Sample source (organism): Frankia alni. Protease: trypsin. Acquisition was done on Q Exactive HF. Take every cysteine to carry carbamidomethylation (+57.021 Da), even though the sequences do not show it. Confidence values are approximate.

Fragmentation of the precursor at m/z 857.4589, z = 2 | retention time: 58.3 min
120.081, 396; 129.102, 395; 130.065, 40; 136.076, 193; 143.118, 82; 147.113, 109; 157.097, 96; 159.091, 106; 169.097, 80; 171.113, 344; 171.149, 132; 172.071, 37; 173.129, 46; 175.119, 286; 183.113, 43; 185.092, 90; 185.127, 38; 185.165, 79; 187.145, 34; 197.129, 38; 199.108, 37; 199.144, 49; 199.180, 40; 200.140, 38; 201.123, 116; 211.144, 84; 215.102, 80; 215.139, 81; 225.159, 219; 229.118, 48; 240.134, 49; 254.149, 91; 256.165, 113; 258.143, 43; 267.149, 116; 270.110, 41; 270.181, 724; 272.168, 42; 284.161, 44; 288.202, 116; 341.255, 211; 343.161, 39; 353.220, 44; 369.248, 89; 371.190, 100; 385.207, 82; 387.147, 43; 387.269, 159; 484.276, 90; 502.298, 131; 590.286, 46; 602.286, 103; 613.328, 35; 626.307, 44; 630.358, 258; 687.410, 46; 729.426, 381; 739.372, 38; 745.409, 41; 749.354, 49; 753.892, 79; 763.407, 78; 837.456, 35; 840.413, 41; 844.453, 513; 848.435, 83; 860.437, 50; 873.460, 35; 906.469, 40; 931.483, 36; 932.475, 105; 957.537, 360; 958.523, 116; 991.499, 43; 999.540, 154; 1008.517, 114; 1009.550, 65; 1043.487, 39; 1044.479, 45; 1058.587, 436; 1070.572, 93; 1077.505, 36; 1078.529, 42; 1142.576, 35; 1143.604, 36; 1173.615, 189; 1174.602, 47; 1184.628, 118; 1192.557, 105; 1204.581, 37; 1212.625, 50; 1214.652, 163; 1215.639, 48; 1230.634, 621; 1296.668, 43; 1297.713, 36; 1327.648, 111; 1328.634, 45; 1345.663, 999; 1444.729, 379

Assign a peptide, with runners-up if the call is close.
IGVVDGDTLDVQDVLR (confidence 99%)

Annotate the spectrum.
129.102 internal GV-CO, 143.118 a2, 157.097 internal GV, 171.113 b2, 171.149 internal VV-CO, 175.119 y1, 187.145 internal TL-CO, 197.129 internal TL-H2O, 199.144 internal VV, 201.123 internal LD-CO, 215.102 internal VD, 215.139 internal TL, 229.118 internal LD, 256.165 internal GVV, 270.181 b3, 288.202 y2, 341.255 a4, 343.161 internal DVQ, 369.248 b4, 371.190 internal GVVD, 387.269 y3, 484.276 b5, 502.298 y4, 613.328 y5-NH3, 630.358 y5, 729.426 y6, 844.453 y7, 957.537 y8, 1058.587 y9, 1173.615 y10, 1230.634 y11, 1327.648 b13, 1328.634 y12-NH3, 1345.663 y12, 1444.729 y13

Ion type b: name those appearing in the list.
b2, b3, b4, b5 and b13.

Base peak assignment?
The peak at m/z 1345.663 is y12: the last 12 residues (DGDTLDVQDVLR), charge 1+.

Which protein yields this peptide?
Phosphoribosylformylglycinamidine synthase subunit PurL (purL, Q0RB35), residues 758 to 773.

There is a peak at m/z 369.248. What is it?
m/z 369.248 corresponds to b4, i.e. the first 4 residues (IGVV), charge 1+.